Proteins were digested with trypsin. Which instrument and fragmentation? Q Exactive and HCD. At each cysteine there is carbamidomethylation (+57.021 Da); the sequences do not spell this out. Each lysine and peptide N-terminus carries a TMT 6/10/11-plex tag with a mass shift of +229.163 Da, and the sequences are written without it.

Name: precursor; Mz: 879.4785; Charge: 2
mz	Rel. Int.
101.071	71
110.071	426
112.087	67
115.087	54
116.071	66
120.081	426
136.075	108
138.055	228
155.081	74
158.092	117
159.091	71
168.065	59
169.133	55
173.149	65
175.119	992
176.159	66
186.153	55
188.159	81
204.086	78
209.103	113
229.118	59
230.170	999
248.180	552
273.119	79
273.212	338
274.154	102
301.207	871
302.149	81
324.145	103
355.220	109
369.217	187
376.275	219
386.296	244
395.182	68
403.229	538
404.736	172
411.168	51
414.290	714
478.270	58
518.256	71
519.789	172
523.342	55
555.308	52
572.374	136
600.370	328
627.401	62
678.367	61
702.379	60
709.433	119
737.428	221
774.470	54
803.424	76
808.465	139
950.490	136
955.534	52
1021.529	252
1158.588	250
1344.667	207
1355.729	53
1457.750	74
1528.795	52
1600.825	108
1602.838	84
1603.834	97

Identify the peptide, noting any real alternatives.
AIWHAFTALDLDR (99%)

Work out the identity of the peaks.
whole tag: 230.170
y1: 175.119
b1: 301.207
b2: 414.290
y3: 403.229
immonium H: 110.071
immonium F: 120.081
a1: 273.212
b3: 600.370
y9: 1021.529
y10: 1158.588
a2: 386.296
b4: 737.428
y11: 1344.667
b7-H2O(2+): 519.789
b5: 808.465
y8: 950.490
a3: 572.374
a4: 709.433
y1-NH3: 158.092
internal HA: 209.103
internal WH: 324.145
y2-NH3: 273.119
y7: 803.424
y12: 1457.750
immonium W: 159.091
y4: 518.256
internal WHA: 395.182
immonium R-NH3: 112.087
b10(2+): 678.367
y6: 702.379
internal LD: 229.118
b6(2+): 478.270
b10: 1355.729
b6: 955.534
b8-H2O(2+): 555.308